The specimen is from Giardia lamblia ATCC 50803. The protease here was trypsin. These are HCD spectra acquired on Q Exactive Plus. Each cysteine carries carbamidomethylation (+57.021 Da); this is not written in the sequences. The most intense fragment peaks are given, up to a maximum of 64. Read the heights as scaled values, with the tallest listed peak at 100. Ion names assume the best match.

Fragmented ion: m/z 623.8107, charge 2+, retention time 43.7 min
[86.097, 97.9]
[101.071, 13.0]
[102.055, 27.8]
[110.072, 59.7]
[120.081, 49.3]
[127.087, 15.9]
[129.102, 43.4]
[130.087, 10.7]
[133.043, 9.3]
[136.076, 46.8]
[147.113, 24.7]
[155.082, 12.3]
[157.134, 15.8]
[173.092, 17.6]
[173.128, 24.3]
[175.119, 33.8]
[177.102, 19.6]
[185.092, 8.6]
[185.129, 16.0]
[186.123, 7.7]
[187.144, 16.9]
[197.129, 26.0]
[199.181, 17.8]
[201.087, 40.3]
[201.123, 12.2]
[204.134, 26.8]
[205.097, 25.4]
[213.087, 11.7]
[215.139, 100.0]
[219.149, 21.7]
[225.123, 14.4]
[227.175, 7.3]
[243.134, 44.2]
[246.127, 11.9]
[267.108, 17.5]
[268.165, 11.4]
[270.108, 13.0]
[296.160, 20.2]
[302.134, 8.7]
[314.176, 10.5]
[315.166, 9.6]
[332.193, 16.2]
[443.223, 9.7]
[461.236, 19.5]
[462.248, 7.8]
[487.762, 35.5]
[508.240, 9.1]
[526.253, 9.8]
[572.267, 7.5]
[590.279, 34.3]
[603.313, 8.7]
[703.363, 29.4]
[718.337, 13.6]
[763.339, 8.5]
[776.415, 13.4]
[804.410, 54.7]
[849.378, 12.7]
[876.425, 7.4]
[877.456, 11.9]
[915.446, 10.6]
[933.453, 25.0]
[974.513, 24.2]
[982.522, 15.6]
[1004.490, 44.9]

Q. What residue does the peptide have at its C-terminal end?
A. K, that is, lysine.

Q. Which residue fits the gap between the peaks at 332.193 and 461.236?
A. They sit 129.043 apart, and that matches glutamate (E) (residue mass 129.043).

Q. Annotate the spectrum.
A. {"86.097": "immonium L/I", "101.071": "immonium Q", "102.055": "a(1)", "129.102": "y(1)-H2O", "130.087": "y(1)-NH3", "147.113": "y(1)", "157.134": "int LA-CO", "173.092": "int AE-CO", "185.129": "int LA", "186.123": "y(2)-H2O", "201.087": "int AE", "204.134": "y(2)", "215.139": "a(2)", "225.123": "b(2)-H2O", "243.134": "b(2)", "296.160": "b(3)-H2O", "302.134": "int AET", "315.166": "y(3)-NH3", "332.193": "y(3)", "443.223": "y(4)-H2O", "461.236": "y(4)", "526.253": "b(5)-H2O", "572.267": "y(5)-H2O", "590.279": "y(5)", "703.363": "y(6)", "804.410": "y(7)", "933.453": "y(8)", "1004.490": "y(9)"}

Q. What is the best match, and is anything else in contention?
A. ELAETLEEQGK 99%

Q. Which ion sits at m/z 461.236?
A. Ion: y(4). m/z: 461.236. Corresponds to the last 4 residues (EQGK), charge 1+.

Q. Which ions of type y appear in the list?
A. y1, y2, y3, y4, y5, y6, y7, y8 and y9.

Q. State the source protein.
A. Alpha-SNAP (GL50803_0017224, A8B9B7, Giardia intestinalis), residues 117 to 127.